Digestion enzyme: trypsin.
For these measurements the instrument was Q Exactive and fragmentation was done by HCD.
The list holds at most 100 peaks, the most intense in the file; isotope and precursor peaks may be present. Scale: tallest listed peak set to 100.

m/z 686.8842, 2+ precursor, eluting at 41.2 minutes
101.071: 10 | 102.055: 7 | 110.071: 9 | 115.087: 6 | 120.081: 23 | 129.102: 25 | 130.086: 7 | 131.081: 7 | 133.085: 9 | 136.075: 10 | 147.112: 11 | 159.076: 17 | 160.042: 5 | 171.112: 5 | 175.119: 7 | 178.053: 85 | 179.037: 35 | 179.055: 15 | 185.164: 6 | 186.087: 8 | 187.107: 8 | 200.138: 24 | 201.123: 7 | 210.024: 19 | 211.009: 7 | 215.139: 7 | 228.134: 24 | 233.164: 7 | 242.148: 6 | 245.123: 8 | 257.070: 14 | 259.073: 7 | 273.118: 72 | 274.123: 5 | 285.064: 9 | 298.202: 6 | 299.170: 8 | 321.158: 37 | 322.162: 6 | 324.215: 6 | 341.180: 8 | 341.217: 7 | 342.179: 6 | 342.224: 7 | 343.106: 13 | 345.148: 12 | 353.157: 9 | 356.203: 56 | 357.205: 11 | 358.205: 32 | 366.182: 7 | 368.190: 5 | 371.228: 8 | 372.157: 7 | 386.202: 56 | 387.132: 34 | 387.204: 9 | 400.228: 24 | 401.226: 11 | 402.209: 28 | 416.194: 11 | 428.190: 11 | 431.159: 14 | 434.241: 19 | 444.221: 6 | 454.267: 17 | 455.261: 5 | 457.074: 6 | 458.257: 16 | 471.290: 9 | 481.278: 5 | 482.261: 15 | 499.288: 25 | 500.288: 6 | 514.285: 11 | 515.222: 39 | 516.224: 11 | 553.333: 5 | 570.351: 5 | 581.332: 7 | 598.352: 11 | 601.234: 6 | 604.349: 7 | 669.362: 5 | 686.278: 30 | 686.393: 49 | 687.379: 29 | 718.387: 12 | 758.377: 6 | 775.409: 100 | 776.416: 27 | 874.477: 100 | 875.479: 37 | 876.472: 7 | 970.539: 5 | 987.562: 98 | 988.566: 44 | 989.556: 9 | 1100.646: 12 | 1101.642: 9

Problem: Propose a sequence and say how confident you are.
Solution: SANILVGNGLIC(+71.04)K [strong]

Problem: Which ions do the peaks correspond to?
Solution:
129.102 y1-18
130.086 y1-17
131.081 a2
147.112 y1
159.076 b2
171.112 internal GL
186.087 internal AN
200.138 internal NI-28
228.134 internal NI
245.123 a3
273.118 b3
274.123 b3 M+1
299.170 internal ANI
321.158 y2
322.162 y2 M+1
341.217 internal NIL
342.179 internal GNGL
358.205 a4
368.190 b4-18
386.202 b4
387.204 b4 M+1
434.241 y3
471.290 a5
481.278 b5-18
482.261 b5-17
499.288 b5
500.288 b5 M+1
581.332 b6-17
598.352 b6
604.349 y5
718.387 y6
758.377 y7-17
775.409 y7
776.416 y7 M+1
874.477 y8
875.479 y8 M+1
970.539 y9-17
987.562 y9
988.566 y9 M+1
1100.646 y10
1101.642 y10 M+1

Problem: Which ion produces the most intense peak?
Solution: m/z 775.409 is labelled y7, which refers to the last 7 residues (GNGLICK), charge 1+.